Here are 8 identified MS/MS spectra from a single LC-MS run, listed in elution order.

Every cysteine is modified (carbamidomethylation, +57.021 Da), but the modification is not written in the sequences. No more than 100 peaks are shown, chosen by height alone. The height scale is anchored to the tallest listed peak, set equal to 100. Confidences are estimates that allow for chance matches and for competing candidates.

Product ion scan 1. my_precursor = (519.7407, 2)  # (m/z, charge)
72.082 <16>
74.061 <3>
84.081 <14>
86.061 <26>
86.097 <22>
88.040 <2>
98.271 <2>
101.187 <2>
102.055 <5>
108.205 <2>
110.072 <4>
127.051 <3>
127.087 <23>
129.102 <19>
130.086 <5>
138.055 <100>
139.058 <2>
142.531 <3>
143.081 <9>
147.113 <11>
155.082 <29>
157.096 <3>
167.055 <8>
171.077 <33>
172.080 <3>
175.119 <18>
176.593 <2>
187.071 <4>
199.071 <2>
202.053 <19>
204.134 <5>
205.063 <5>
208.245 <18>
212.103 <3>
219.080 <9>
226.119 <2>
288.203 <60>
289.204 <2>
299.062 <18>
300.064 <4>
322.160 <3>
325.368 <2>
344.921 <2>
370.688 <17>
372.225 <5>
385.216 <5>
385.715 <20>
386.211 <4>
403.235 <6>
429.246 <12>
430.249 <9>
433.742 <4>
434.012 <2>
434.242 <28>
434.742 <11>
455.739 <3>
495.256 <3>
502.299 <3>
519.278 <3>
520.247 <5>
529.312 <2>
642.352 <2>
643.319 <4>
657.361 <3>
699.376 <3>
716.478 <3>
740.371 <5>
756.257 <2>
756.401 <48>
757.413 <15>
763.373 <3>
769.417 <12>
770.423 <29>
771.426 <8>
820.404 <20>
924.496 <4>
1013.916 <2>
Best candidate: AM[Oxidation]GGGM[Oxidation]VDLR, 99%
Elemental formula: C40H71N13O15S2; Monoisotopic mass: 1037.4634 Da; Precursor error: +3.3 ppm; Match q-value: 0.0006; Protein's organism: Felis catus
Peak identities:
* 72.082 = immonium V
* 86.097 = immonium L/I
* 88.040 = immonium D
* 155.082 = b2-CH4SO
* 175.119 = y1
* 212.103 = b3-CH4SO
* 219.080 = b2
* 288.203 = y2
* 289.204 = y2 isotope
* 385.216 = y3-H2O
* 403.235 = y3
* 502.299 = y4
* 699.376 = y7-CH4SO
* 756.401 = y8-CH4SO
* 763.373 = y7
* 820.404 = y8

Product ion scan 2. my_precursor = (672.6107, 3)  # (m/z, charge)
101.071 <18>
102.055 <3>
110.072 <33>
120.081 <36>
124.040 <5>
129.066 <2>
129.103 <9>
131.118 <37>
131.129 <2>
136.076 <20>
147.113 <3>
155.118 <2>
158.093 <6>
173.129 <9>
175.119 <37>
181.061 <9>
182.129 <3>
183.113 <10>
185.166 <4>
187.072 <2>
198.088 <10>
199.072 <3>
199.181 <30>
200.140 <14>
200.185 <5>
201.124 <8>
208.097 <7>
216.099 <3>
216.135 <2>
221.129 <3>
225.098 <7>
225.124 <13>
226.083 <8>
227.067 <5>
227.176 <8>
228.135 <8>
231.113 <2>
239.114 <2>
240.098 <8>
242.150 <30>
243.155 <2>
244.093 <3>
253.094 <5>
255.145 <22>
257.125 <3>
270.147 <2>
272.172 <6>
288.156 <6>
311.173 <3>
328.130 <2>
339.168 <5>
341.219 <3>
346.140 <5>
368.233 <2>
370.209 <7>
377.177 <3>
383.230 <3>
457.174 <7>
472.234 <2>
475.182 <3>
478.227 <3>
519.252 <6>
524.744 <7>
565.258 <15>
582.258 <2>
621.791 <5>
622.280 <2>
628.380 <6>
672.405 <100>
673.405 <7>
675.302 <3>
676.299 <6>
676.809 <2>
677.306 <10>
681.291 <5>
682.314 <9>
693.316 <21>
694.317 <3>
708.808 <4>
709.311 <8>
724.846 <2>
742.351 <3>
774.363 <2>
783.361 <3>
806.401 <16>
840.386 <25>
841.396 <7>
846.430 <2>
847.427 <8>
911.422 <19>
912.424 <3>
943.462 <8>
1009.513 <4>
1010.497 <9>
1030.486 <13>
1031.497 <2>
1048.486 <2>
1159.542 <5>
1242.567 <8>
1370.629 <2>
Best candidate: QDFTVM[Oxidation]DDHAGTYGTGER, 99%
Elemental formula: C83H122N24O33S; Monoisotopic mass: 2014.8327 Da; Precursor error: -11.1 ppm; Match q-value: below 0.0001; Protein's organism: Felis catus
Peak identities:
* 101.071 = a1
* 102.055 = immonium E
* 110.072 = immonium H
* 120.081 = immonium F
* 136.076 = immonium Y
* 158.093 = y1-NH3
* 175.119 = y1
* 216.099 = a2
* 226.083 = b2-H2O
* 227.067 = b2-NH3
* 244.093 = b2
* 475.182 = b4-NH3
* 519.252 = y5
* 524.744 = y10++
* 582.258 = y11++
* 682.314 = y6
* 783.361 = y7
* 840.386 = y8
* 841.396 = y8 isotope
* 911.422 = y9
* 912.424 = y9 isotope
* 1048.486 = y10
Likely co-fragmented peptide: LQQVLQM[Oxidation]ESHIQSTSDR/3 at m/z 672.67, with b2 242.150, b3 370.209, y3 377.177, y4 478.227, y5 565.258, y6 693.316, y7 806.401, y8 943.462, y9 1030.486, y10 1159.542

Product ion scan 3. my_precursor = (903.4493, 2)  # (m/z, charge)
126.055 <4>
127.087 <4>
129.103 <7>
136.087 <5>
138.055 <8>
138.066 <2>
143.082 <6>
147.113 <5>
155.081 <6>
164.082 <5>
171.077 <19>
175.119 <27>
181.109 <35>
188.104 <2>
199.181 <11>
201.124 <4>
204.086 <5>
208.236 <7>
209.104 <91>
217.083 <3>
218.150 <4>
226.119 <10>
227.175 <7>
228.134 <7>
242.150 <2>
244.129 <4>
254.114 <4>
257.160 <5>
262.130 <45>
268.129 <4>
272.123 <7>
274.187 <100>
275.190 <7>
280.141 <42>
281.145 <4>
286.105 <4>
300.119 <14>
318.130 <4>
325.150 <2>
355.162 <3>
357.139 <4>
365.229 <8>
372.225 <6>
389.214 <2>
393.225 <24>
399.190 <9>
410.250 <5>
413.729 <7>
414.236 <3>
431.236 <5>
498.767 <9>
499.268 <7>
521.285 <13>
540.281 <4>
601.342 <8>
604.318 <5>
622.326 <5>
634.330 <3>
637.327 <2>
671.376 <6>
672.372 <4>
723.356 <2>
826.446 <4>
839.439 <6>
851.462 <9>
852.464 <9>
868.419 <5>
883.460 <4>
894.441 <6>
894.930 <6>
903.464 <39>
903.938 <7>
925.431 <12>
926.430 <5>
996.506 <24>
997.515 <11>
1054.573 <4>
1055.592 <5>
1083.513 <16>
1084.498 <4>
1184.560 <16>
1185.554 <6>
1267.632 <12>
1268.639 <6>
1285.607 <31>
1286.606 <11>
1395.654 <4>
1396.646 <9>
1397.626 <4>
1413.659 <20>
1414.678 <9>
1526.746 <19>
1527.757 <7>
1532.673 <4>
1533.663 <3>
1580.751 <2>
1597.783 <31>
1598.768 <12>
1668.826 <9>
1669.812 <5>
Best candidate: HAALQTTSAGSGSFTDVR, 99%
Elemental formula: C75H120N24O28; Monoisotopic mass: 1804.8704 Da; Precursor error: +7.6 ppm; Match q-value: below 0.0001; Protein's organism: Felis catus
Peak identities:
* 143.082 = int. AA
* 175.119 = y1
* 181.109 = a2
* 209.104 = b2
* 217.083 = int. TD
* 242.150 = int. LQ
* 257.160 = y2-NH3
* 262.130 = b3-H2O
* 274.187 = y2
* 275.190 = y2 isotope
* 280.141 = b3
* 281.145 = b3 isotope
* 365.229 = a4
* 389.214 = y3
* 393.225 = b4
* 414.236 = int. ALQT
* 521.285 = b5
* 604.318 = b6-H2O
* 622.326 = b6
* 637.327 = y5
* 868.419 = y8
* 894.441 = precursor-H2O++
* 894.930 = precursor-NH3++
* 925.431 = y9
* 926.430 = y9 isotope
* 1083.513 = y11
* 1184.560 = y12
* 1185.554 = y12 isotope
* 1285.607 = y13
* 1286.606 = y13 isotope
* 1395.654 = y14-H2O
* 1396.646 = y14-NH3
* 1413.659 = y14
* 1526.746 = y15
* 1527.757 = y15 isotope
* 1580.751 = y16-NH3
* 1597.783 = y16
* 1668.826 = y17

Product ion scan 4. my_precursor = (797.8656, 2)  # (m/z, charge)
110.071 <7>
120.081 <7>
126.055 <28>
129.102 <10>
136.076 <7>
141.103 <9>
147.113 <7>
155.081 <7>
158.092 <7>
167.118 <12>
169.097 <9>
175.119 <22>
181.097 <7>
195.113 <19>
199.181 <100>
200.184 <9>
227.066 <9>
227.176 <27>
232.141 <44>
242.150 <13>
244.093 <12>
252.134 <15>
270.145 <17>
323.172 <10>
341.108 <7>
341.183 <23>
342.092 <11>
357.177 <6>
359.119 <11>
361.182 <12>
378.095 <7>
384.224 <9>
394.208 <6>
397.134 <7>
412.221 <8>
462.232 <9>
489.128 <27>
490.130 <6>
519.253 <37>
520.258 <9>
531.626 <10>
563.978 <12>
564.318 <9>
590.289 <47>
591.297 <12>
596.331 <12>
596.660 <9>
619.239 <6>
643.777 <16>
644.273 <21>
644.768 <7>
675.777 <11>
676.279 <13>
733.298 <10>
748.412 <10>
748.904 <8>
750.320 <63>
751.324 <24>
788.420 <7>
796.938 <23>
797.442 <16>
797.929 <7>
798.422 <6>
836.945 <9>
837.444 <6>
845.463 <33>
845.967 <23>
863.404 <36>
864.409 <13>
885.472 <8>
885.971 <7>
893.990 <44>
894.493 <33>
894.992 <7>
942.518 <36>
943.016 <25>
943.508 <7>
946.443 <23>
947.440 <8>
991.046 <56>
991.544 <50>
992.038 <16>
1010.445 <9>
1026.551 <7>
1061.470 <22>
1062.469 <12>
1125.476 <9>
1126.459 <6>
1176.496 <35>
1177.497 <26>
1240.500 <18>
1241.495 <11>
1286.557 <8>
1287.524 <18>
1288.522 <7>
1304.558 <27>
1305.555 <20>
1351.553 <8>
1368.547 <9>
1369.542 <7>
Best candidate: IIQDDM[Oxidation]LCAGTEGR, 99%
Elemental formula: C63H107N19O25S2; Monoisotopic mass: 1593.7127 Da; Precursor error: +2.5 ppm; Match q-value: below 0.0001
Peak identities:
* 158.092 = y1-NH3
* 175.119 = y1
* 199.181 = a2
* 200.184 = a2 isotope
* 227.176 = b2
* 232.141 = y2
* 357.177 = int. IQD
* 359.119 = int. QDD
* 361.182 = y3
* 378.095 = int. DDM[Oxidation]
* 462.232 = y4
* 519.253 = y5
* 520.258 = y5 isotope
* 590.289 = y6
* 591.297 = y6 isotope
* 675.777 = y12-H2O++
* 676.279 = y12-H2O++ isotope
* 733.298 = y7-NH3
* 750.320 = y7
* 751.324 = y7 isotope
* 863.404 = y8
* 864.409 = y8 isotope
* 946.443 = y9-CH4SO
* 947.440 = y9-CH4SO isotope
* 1010.445 = y9
* 1061.470 = y10-CH4SO
* 1062.469 = y10-CH4SO isotope
* 1125.476 = y10
* 1176.496 = y11-CH4SO
* 1177.497 = y11-CH4SO isotope
* 1240.500 = y11
* 1241.495 = y11 isotope
* 1304.558 = y12-CH4SO
* 1305.555 = y12-CH4SO isotope
* 1368.547 = y12
* 1369.542 = y12 isotope

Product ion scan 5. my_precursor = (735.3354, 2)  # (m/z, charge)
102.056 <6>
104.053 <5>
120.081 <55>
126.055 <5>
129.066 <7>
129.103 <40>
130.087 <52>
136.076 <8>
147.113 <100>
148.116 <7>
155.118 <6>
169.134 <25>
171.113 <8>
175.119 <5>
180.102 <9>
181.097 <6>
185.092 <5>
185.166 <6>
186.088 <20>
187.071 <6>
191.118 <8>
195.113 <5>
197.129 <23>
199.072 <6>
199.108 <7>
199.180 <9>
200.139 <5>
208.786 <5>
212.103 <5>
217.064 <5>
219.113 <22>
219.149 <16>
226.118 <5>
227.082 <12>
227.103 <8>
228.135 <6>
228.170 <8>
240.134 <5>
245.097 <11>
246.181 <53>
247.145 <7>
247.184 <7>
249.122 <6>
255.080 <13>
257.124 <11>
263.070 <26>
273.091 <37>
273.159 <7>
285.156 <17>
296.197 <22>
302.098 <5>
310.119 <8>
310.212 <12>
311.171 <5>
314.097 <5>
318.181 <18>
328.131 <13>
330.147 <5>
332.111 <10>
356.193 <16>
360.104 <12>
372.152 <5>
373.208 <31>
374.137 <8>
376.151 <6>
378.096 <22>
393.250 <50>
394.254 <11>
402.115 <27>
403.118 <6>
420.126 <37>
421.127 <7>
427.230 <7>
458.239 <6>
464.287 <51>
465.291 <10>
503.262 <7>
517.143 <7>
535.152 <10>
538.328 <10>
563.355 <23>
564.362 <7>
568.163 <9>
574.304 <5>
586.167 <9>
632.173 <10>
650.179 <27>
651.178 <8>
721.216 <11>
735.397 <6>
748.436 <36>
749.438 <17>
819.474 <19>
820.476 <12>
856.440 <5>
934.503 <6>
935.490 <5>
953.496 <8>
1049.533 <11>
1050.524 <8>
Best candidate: CLM[Oxidation]DDAGQVAFVK, 99%
Elemental formula: C62H100N16O21S2; Monoisotopic mass: 1468.6690 Da; Precursor error: -8.7 ppm; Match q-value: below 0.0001; Protein's organism: Felis catus
Peak identities:
* 104.053 = immonium M
* 120.081 = immonium F
* 129.103 = y1-H2O
* 130.087 = y1-NH3
* 147.113 = y1
* 148.116 = y1 isotope
* 228.170 = y2-H2O
* 246.181 = y2
* 247.184 = y2 isotope
* 257.124 = int. AGQ
* 285.156 = int. GQV
* 302.098 = int. DDA
* 318.181 = int. VAF
* 356.193 = int. AGQV
* 372.152 = int. DAGQ
* 376.151 = int. LM[Oxidation]D
* 378.096 = int. M[Oxidation]DD
* 393.250 = y3
* 394.254 = y3 isotope
* 464.287 = y4
* 465.291 = y4 isotope
* 563.355 = y5
* 564.362 = y5 isotope
* 748.436 = y7
* 749.438 = y7 isotope
* 819.474 = y8
* 820.476 = y8 isotope
* 934.503 = y9
* 1049.533 = y10

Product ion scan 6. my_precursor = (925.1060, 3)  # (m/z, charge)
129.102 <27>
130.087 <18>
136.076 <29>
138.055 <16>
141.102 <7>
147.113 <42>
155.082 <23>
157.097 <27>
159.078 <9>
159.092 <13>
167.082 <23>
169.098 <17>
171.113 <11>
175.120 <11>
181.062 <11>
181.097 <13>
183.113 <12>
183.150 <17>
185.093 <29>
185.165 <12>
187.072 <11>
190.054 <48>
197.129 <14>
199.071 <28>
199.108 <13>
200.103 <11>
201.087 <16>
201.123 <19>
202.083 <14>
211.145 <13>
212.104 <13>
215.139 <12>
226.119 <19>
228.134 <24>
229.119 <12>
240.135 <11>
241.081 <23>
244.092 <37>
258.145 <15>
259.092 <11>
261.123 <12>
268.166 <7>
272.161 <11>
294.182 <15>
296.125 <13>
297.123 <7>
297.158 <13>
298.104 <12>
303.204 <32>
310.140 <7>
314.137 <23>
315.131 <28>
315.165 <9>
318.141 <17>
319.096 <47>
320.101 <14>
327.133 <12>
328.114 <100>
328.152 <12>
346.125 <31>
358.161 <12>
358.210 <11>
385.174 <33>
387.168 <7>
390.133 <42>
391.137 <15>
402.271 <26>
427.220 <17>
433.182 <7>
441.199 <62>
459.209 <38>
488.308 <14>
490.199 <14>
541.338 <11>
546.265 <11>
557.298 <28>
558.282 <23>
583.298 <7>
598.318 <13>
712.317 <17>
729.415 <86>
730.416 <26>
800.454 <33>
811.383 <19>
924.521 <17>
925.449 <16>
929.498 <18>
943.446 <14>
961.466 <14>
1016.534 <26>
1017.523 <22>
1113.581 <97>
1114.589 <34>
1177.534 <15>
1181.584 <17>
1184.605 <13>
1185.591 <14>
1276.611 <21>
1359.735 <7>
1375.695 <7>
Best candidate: GDGPYSLTAVINSAQDAPSEAPTEVGVK, 90%
Elemental formula: C119H189N31O45; Monoisotopic mass: 2772.3454 Da; Precursor error: -17.7 ppm; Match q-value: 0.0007; Protein's organism: Felis catus
Peak identities:
* 129.102 = y1-H2O
* 130.087 = y1-NH3
* 136.076 = immonium Y
* 147.113 = y1
* 202.083 = a3
* 272.161 = int. TAV
* 296.125 = int. PSE-H2O
* 297.158 = int. INS-H2O
* 303.204 = y3
* 310.140 = int. PTE-H2O
* 314.137 = int. PSE
* 315.131 = int. AQD
* 315.165 = int. INS
* 327.133 = b4
* 328.152 = int. PTE
* 385.174 = int. APSE
* 402.271 = y4
* 427.220 = int. PTEV
* 490.199 = b5
* 557.298 = y11++
* 729.415 = y7
* 730.416 = y7 isotope
* 800.454 = y8
* 929.498 = y9
* 943.446 = b10-H2O
* 961.466 = b10
* 1016.534 = y10
* 1113.581 = y11
* 1114.589 = y11 isotope
* 1184.605 = y12

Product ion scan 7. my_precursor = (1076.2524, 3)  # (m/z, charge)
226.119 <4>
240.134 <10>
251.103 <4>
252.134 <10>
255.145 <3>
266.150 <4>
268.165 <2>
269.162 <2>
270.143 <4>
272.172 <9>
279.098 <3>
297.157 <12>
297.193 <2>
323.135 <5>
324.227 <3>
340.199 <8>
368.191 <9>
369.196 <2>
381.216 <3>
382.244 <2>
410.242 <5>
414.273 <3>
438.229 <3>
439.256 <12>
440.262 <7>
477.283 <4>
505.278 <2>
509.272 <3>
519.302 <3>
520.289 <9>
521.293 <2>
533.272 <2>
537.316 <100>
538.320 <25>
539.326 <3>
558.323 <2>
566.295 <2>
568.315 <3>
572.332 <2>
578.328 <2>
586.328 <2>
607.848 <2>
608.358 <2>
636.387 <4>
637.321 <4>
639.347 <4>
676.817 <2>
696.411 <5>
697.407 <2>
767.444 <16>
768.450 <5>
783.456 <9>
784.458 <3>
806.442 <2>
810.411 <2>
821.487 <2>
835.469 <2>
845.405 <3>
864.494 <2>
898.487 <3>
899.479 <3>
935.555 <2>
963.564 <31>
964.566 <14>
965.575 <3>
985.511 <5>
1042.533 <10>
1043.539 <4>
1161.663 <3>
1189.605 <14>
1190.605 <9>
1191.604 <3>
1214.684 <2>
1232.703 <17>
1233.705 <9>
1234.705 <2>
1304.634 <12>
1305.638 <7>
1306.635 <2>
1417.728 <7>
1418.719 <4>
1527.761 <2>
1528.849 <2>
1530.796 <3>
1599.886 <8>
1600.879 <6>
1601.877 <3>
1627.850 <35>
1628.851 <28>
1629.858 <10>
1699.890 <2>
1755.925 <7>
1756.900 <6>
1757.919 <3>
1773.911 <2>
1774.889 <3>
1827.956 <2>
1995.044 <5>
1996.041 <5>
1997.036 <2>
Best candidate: KPAAGLSAAPVPTAPAAGAPLLDFGSDFVPPAPR, 99%
Elemental formula: C149H232N38O42; Monoisotopic mass: 3225.7186 Da; Precursor error: +5.2 ppm; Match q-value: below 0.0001; Protein's organism: Felis catus
Peak identities:
* 226.119 = int. GAP
* 240.134 = int. PAA
* 252.134 = int. PTA-H2O
* 255.145 = y2-NH3
* 266.150 = int. PPA
* 268.165 = int. APV
* 269.162 = y5++
* 270.143 = int. PTA
* 272.172 = y2
* 297.157 = int. PAAG
* 297.193 = b3
* 324.227 = int. PLL
* 340.199 = b8-NH3++
* 368.191 = int. PAAGA
* 369.196 = int. PAAGA isotope
* 410.242 = int. PAAGL
* 439.256 = int. PLLD
* 440.262 = int. PLLD isotope
* 509.272 = int. PTAPAA
* 520.289 = y5-NH3
* 521.293 = y5-NH3 isotope
* 537.316 = y5
* 538.320 = y5 isotope
* 539.326 = y5 2nd isotope
* 572.332 = b13-H2O++
* 586.328 = int. PLLDF
* 607.848 = b14-H2O++
* 636.387 = y6
* 696.411 = b8
* 767.444 = b9
* 768.450 = b9 isotope
* 783.456 = y7
* 784.458 = y7 isotope
* 864.494 = b10
* 898.487 = y8
* 963.564 = b11
* 964.566 = b11 isotope
* 965.575 = b11 2nd isotope
* 985.511 = y9
* 1042.533 = y10
* 1043.539 = y10 isotope
* 1161.663 = b13
* 1189.605 = y11
* 1190.605 = y11 isotope
* 1191.604 = y11 2nd isotope
* 1214.684 = b14-H2O
* 1232.703 = b14
* 1233.705 = b14 isotope
* 1234.705 = b14 2nd isotope
* 1304.634 = y12
* 1305.638 = y12 isotope
* 1306.635 = y12 2nd isotope
* 1417.728 = y13
* 1418.719 = y13 isotope
* 1528.849 = b18
* 1530.796 = y14
* 1599.886 = b19
* 1600.879 = b19 isotope
* 1601.877 = b19 2nd isotope
* 1627.850 = y15
* 1628.851 = y15 isotope
* 1629.858 = y15 2nd isotope
* 1755.925 = y17
* 1995.044 = y20
* 1996.041 = y20 isotope
* 1997.036 = y20 2nd isotope

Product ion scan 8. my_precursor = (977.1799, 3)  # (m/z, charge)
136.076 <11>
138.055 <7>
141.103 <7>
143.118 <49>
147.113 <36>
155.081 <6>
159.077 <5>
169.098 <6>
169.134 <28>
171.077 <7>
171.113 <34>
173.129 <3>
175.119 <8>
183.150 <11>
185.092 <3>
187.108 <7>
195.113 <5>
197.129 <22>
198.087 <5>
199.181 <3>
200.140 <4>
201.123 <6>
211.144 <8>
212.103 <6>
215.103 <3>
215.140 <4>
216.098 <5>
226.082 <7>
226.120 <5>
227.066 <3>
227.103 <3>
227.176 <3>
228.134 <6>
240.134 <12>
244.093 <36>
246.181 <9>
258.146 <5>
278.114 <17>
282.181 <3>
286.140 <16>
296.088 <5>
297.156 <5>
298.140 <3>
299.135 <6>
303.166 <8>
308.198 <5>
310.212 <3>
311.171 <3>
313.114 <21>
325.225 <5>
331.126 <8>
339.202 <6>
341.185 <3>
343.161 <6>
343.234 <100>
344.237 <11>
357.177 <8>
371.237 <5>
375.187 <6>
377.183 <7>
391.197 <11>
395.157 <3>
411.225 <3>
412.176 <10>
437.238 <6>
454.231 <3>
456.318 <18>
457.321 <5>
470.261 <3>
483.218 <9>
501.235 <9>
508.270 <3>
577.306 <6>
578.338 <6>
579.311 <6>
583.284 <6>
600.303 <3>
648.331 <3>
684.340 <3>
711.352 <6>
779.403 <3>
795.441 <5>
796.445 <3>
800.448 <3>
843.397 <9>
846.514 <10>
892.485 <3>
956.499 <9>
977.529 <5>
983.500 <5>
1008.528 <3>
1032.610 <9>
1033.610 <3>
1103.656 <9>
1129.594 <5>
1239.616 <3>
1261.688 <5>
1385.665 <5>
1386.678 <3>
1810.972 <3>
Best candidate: AVDQSVLLM[Oxidation]RPEAELSAASVYNLLPVK, 90%
Elemental formula: C130H217N33O41S; Monoisotopic mass: 2928.5630 Da; Precursor error: -15.4 ppm; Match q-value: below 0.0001; Protein's organism: Felis catus
Peak identities:
* 136.076 = immonium Y
* 143.118 = a2
* 147.113 = y1
* 171.113 = b2
* 246.181 = y2
* 258.146 = a3
* 286.140 = b3
* 298.140 = int. PEA
* 310.212 = int. LPV
* 313.114 = int. DQS-H2O
* 325.225 = y3-H2O
* 331.126 = int. DQS
* 343.161 = int. VDQ
* 343.234 = y3
* 344.237 = y3 isotope
* 377.183 = int. VYN
* 391.197 = int. YNL
* 456.318 = y4
* 457.321 = y4 isotope
* 483.218 = b5-H2O
* 501.235 = b5
* 583.284 = b6-NH3
* 600.303 = b6
* 846.514 = y7
* 892.485 = y17-NH3++
* 1032.610 = y9
* 1033.610 = y9 isotope
* 1103.656 = y10
* 1129.594 = b10

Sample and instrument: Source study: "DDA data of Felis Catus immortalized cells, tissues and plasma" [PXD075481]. Derived from Felis catus. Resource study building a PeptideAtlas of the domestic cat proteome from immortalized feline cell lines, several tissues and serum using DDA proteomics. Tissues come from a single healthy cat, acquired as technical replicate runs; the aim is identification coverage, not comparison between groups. Sample conditions: material: brain tissue; health: healthy. Digested with trypsin. Fragment spectra were generated by HCD and measured on Q Exactive HF.